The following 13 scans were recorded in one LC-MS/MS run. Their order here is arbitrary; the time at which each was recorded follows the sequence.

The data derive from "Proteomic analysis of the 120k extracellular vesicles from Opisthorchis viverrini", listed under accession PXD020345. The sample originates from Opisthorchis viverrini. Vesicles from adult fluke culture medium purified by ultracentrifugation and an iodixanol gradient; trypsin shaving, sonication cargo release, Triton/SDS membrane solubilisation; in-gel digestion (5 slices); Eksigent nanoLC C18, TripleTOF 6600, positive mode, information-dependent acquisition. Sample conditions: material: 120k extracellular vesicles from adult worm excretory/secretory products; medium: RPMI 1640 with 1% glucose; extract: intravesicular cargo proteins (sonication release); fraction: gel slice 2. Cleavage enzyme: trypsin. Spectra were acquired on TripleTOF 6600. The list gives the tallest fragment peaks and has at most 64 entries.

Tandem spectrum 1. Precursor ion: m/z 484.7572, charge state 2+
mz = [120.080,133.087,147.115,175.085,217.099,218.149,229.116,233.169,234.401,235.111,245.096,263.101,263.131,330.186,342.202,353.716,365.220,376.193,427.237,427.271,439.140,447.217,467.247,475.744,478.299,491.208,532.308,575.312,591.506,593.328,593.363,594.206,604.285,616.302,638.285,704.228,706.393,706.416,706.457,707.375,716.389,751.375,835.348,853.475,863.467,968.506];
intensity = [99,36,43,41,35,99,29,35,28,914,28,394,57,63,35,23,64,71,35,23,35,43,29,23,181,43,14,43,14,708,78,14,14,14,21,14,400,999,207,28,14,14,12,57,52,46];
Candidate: DFIDLFAK, high
Matched peaks: F immonium at 120.080, y1 at 147.115, y2 at 218.149, int. ID at 229.116, a2 at 235.111, b2-H2O at 245.096, b2 at 263.101, int. IDL at 342.202, y6++ at 353.716, y3 at 365.220, b3 at 376.193, y7++ at 427.237, int. DLFA at 447.217, precursor-H2O++ at 475.744, y4 at 478.299, b4 at 491.208, y5-H2O at 575.312, y5 at 593.328, b5 at 604.285, y6 at 706.416, b6 at 751.375, y7 at 853.475, precursor at 968.506
Retention time: 34.8 min

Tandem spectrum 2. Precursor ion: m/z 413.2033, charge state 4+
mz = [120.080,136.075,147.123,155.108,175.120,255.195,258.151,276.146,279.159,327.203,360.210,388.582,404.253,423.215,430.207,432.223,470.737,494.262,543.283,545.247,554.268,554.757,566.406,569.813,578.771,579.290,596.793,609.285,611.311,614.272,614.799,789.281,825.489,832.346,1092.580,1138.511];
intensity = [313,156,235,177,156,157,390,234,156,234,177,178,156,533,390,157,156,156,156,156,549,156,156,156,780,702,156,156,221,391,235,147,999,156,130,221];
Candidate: GRDTIM[Oxidation]HLTDAFEK, high
Matched peaks: F immonium at 120.080, y2-H2O at 258.151, y2 at 276.146, y3 at 423.215, b4 at 430.207, b8++ at 470.737, y4 at 494.262, b5 at 543.283, y9-H2O++ at 545.247, y9++ at 554.268, b10++ at 578.771, y5 at 609.285, b11++ at 614.272, b10-H2O at 1138.511
Retention time: 22.8 min

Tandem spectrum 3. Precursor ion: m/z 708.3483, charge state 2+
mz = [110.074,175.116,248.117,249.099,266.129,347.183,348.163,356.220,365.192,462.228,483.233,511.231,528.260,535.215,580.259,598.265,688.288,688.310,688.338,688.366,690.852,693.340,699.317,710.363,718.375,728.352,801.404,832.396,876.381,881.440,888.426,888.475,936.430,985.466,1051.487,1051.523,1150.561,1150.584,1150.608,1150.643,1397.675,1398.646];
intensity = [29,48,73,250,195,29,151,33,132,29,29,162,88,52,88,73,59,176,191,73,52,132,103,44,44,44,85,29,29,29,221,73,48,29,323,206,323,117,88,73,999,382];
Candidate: QHVYSLPESAER, high
Matched peaks: H immonium at 110.074, y1 at 175.116, b2-H2O at 248.117, b2-NH3 at 249.099, b2 at 266.129, b3-H2O at 347.183, b3-NH3 at 348.163, b3 at 365.192, y4 at 462.228, b4-NH3 at 511.231, b4 at 528.260, b5-NH3 at 598.265, y6 at 688.338, precursor-H2O++ at 699.317, b6-H2O at 710.363, b6 at 728.352, y7 at 801.404, y8 at 888.426, b8-H2O at 936.430, y9 at 1051.523, y10 at 1150.584
Retention time: 17.5 min

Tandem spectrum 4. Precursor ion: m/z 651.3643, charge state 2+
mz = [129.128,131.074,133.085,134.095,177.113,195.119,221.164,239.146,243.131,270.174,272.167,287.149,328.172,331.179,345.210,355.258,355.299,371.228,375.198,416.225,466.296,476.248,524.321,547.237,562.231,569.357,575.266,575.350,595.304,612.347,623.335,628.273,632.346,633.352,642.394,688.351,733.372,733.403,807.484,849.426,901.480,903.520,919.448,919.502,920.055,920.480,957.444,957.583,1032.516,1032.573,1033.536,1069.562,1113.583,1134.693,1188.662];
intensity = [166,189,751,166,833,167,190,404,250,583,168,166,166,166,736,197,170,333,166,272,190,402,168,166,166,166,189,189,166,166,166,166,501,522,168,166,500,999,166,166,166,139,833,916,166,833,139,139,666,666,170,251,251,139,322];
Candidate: LGVIWTGVMPTK, high
Matched peaks: b3 at 270.174, int. VMP at 328.172, y3 at 345.210, y4 at 476.248, b5 at 569.357, y6 at 632.346, y7 at 733.403, y8-H2O at 901.480, y8 at 919.448, y9 at 1032.573, y10-H2O at 1113.583, y11 at 1188.662
Retention time: 31.3 min

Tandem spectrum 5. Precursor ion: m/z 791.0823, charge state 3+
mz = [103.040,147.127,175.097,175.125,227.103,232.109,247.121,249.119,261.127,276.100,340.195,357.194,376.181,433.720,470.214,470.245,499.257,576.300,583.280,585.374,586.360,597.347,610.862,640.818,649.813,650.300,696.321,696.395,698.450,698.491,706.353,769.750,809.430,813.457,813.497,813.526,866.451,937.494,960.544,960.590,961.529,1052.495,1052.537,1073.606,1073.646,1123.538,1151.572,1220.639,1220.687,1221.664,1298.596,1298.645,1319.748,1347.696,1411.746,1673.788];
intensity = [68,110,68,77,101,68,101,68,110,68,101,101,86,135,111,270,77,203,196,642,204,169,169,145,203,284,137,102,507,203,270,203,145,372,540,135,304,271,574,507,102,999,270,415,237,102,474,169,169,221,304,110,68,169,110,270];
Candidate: RDPTPELGADVM[Oxidation]LFDLPLSLR, high
Matched peaks: y1 at 175.125, b4-NH3++ at 227.103, int. M[Oxidation]L at 261.127, int. PEL at 340.195, b8++ at 433.720, b4 at 470.245, b11++ at 576.300, int. PELGAD at 583.280, y5 at 585.374, y10++ at 610.862, b12-H2O++ at 640.818, b12++ at 649.813, b6 at 696.321, y6 at 698.450, b13++ at 706.353, precursor-CH4SO+++ at 769.750, b7 at 809.430, y7 at 813.497, b8 at 866.451, b9 at 937.494, y8 at 960.544, b10 at 1052.495, y9 at 1073.646, b11 at 1151.572, y10 at 1220.687, b12 at 1298.596, y11 at 1319.748, b13-CH4SO at 1347.696, b13 at 1411.746, b15 at 1673.788
Retention time: 37.8 min

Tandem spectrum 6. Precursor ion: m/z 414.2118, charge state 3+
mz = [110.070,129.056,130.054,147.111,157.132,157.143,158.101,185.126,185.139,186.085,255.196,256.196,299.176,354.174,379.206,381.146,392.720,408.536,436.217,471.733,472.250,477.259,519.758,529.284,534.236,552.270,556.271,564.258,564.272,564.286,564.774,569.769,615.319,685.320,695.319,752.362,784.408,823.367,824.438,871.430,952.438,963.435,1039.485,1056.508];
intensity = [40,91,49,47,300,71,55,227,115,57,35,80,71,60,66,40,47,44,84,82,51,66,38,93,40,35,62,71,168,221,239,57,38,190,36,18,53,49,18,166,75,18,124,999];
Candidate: LANASVAHGDASK, high
Matched peaks: H immonium at 110.070, y1 at 147.111, a2 at 157.132, b2 at 185.126, int. AN at 186.085, b3 at 299.176, int. AHGD at 381.146, precursor-NH3+++ at 408.536, y9++ at 436.217, y10++ at 471.733, y11-H2O++ at 519.758, y12++ at 564.272, y7 at 685.320, y8 at 784.408, y9 at 871.430, y11-NH3 at 1039.485, y11 at 1056.508
Retention time: 9.9 min

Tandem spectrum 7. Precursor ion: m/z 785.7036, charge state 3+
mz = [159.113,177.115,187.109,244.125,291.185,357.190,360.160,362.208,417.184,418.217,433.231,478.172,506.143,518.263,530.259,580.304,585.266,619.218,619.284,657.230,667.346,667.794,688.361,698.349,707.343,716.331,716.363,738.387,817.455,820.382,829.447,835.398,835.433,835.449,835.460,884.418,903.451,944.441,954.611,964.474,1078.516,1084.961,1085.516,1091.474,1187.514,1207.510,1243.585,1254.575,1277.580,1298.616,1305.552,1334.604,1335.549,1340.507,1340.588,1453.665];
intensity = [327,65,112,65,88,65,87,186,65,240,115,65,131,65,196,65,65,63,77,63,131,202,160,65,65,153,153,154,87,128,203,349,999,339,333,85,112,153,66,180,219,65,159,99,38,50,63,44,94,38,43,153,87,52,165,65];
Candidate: SVPFDGLWIDM[Oxidation]NEPASFAAGSK, high
Matched peaks: a2 at 159.113, b2 at 187.109, int. GLW at 357.190, int. PFD at 360.160, y4 at 362.208, int. PFDG at 417.184, y9++ at 418.217, y5 at 433.231, int. PFDGL at 530.259, y6 at 580.304, b6-H2O at 585.266, y7 at 667.346, a7 at 688.361, b7-H2O at 698.349, b7 at 716.363, y8 at 738.387, y15++ at 820.382, y9 at 835.433, b8-H2O at 884.418, y10 at 964.474, y11 at 1078.516, y20++ at 1084.961, y12-H2O at 1207.510, b11 at 1277.580, y13 at 1340.588, y14 at 1453.665
Retention time: 34.5 min

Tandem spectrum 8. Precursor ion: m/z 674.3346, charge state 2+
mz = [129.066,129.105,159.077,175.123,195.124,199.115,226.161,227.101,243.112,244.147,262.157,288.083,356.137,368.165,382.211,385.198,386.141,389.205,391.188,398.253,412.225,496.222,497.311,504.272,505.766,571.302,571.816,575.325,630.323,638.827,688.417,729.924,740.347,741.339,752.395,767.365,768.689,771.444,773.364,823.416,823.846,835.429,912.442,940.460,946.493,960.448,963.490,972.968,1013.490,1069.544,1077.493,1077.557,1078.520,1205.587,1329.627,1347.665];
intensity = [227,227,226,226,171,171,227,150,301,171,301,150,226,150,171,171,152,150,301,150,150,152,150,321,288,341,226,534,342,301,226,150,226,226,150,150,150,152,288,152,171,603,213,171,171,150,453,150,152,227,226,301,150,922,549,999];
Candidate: AAQNQM[Oxidation]LALESR, high
Matched peaks: y1 at 175.123, int. QN at 243.112, y2-H2O at 244.147, y2 at 262.157, b4-NH3 at 368.165, b4 at 385.198, y3 at 391.188, b5-NH3 at 496.222, y4 at 504.272, y5 at 575.325, y11-NH3++ at 630.323, y11++ at 638.827, y6 at 688.417, y7-CH4SO at 771.444, b7 at 773.364, y7 at 835.429, b9-NH3 at 940.460, y8-NH3 at 946.493, y8 at 963.490, b10-NH3 at 1069.544, y9 at 1077.557, y10 at 1205.587
Retention time: 16.9 min

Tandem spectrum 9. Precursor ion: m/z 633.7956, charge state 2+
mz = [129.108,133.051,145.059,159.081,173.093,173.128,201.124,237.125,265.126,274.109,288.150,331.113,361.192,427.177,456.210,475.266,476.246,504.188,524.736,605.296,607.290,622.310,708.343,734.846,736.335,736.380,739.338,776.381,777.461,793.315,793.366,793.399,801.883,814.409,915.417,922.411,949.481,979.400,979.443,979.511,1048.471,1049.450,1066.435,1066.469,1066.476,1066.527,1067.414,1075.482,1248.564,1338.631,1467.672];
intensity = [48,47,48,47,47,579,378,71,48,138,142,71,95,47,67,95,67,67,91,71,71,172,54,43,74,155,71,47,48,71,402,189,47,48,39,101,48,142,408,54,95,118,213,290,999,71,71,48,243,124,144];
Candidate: SLSGEGNFNWR, high
Matched peaks: int. SG at 145.059, a2 at 173.128, b2 at 201.124, b3 at 288.150, y2 at 361.192, b5-H2O at 456.210, y9-H2O++ at 524.736, y4-NH3 at 605.296, y4 at 622.310, y5 at 736.335, y6 at 793.366, y7 at 922.411, y8 at 979.443, y9-H2O at 1048.471, y9-NH3 at 1049.450, y9 at 1066.469, b10-NH3 at 1075.482
Retention time: 23.9 min

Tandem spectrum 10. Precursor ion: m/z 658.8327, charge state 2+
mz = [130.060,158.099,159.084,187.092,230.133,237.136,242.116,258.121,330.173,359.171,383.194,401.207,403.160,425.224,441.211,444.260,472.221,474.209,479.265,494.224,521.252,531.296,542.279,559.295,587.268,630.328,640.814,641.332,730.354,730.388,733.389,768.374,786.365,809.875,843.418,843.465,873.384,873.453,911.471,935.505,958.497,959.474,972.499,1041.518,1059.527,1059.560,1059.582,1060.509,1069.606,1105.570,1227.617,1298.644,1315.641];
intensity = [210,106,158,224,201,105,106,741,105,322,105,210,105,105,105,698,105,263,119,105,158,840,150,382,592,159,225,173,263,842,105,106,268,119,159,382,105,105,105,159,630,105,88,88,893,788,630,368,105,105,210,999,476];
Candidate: AWTDLAQSPATR, high
Matched peaks: a2 at 230.133, b2 at 258.121, y6++ at 330.173, b3 at 359.171, int. TDLA at 401.207, int. WTD at 403.160, y4 at 444.260, b4 at 474.209, y10-H2O++ at 521.252, y5 at 531.296, b5 at 587.268, y6-H2O at 641.332, y7 at 730.388, b7-H2O at 768.374, b7 at 786.365, y8 at 843.465, b8 at 873.384, y9 at 958.497, b10 at 1041.518, y10 at 1059.527, y11-H2O at 1227.617
Retention time: 22.7 min

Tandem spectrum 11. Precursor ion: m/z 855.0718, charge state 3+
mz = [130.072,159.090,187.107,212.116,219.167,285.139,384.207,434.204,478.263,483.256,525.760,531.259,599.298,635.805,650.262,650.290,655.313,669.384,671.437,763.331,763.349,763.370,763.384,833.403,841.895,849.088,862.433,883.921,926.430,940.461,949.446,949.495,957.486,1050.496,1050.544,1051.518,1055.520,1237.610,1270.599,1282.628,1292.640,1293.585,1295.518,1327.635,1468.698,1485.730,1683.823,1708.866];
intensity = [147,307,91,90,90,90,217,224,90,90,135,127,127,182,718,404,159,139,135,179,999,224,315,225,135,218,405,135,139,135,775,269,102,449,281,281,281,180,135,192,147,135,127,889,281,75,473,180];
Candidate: FHVVQLDTDNTGWTSVISEDGSR, high
Matched peaks: W immonium at 159.090, int. SV at 187.107, b2 at 285.139, b3 at 384.207, y4 at 434.204, b4 at 483.256, y10++ at 525.760, b11++ at 635.805, y6 at 650.262, b12-H2O++ at 655.313, y7 at 763.349, precursor-H2O+++ at 849.088, y8 at 862.433, b8 at 940.461, y9 at 949.446, b17++ at 957.486, y10 at 1050.496, b9 at 1055.520, b11 at 1270.599, y12 at 1293.585, b12 at 1327.635, b15-H2O at 1683.823
Retention time: 30.3 min

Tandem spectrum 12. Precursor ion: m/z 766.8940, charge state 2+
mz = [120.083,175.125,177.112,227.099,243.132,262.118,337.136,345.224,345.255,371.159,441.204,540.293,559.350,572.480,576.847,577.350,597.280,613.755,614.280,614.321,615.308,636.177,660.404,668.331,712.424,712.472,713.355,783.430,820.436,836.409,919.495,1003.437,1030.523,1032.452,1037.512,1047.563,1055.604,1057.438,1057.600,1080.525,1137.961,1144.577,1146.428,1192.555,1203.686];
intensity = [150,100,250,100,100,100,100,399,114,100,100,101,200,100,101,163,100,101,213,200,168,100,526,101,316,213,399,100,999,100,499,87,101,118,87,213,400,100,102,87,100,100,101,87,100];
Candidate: [Gln->pyro-Glu]-QLFNQVC[Carbamidomethyl]TTIGLR, high
Matched peaks: F immonium at 120.083, y1 at 175.125, int. FN at 262.118, y3 at 345.224, y5 at 559.350, b5-NH3 at 597.280, b5 at 614.280, y6 at 660.404, b6 at 713.355, y7 at 820.436, y8 at 919.495, y9-NH3 at 1030.523, y9 at 1047.563, b9-H2O at 1057.438, y10-NH3 at 1144.577
Retention time: 35.6 min

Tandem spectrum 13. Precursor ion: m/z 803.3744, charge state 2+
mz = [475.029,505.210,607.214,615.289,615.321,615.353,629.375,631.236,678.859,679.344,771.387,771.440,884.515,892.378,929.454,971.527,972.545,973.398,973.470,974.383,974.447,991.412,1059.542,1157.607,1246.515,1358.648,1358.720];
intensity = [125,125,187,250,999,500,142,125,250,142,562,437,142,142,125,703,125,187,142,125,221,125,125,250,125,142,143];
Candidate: SC[Carbamidomethyl]SNWSLGVPAGNTR, high
Matched peaks: y6 at 615.321, y8 at 771.387, y9 at 884.515, b8 at 892.378, y10 at 971.527, y10 iso1 at 972.545, b9-H2O at 973.398, b9-NH3 at 974.383, b9 at 991.412, y11 at 1157.607, y13 at 1358.648
Retention time: 24.0 min